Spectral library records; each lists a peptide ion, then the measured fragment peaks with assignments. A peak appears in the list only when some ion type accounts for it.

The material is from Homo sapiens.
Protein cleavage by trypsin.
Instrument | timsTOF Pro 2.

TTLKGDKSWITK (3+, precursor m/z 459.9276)
248.160 : 9 = y2
547.316 : 13 = y4
616.331 : 32 = b6
634.353 : 42 = y5
831.465 : 17 = b8
916.483 : 14 = y8-H2O
934.492 : 56 = y8
1044.580 : 17 = y9-H2O
1062.589 : 100 = y9
1175.682 : 34 = y10
1276.733 : 43 = y11
Estimated confidence: firm, 99%